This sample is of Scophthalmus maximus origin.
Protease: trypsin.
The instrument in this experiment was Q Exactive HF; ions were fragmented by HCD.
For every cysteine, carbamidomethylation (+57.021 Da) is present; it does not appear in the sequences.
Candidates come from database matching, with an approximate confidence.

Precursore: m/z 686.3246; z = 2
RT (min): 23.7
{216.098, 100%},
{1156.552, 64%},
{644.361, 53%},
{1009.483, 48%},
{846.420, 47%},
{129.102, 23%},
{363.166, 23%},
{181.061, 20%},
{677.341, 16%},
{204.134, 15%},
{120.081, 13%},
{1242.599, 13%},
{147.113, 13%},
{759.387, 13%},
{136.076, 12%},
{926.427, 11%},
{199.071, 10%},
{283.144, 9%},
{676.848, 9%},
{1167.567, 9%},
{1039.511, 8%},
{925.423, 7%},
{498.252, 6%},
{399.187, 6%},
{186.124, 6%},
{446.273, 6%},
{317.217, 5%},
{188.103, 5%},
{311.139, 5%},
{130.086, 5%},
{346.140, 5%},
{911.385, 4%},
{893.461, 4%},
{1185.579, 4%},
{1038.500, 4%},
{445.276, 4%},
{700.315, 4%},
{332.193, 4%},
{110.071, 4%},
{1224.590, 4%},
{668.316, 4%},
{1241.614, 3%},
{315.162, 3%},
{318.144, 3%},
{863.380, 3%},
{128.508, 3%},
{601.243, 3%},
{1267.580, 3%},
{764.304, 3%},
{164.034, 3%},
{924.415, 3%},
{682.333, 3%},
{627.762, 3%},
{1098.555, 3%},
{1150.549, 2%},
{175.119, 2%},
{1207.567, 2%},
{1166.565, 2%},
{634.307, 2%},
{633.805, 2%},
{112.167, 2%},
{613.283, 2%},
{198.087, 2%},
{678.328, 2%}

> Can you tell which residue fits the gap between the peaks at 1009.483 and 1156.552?
The residue matching the gap of 147.069 is phenylalanine (F), residue mass 147.068.

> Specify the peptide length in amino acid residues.
12 amino acid residues.

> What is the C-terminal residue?
K, that is, lysine.

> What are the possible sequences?
SQFYSDPTEAVK
Reliability: 99%

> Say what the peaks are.
y1 (147.113) | y3 (317.217) | y6 (644.361) | y7 (759.387) | y8 (846.420) | y9 (1009.483) | y10 (1156.552) | b2 (216.098) | b3 (363.166) | y1-18 (129.102) | y1-17 (130.086) | y11-17 (1267.580) | y11-18(2+) (633.805) | b2-18 (198.087) | b2-17 (199.071) | b3-17 (346.140) | a2 (188.103) | int FY-28 (283.144) | int FY (311.139) | int PTEA (399.187) | int PTEAV (498.252) | imm. F (120.081) | imm. Y (136.076) | y11-18(2+) iso1 (634.307)

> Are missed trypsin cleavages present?
Missed sites: 0.

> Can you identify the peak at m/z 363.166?
The peak at m/z 363.166 belongs to b3, i.e. the first 3 residues (SQF), charge 1+.

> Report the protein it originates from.
Succinyl-CoA:3-ketoacid-coenzyme A transferase (oxct1a, A0A8D2ZM77), residues 85 to 96 (not unique: other genes encoding it, 2).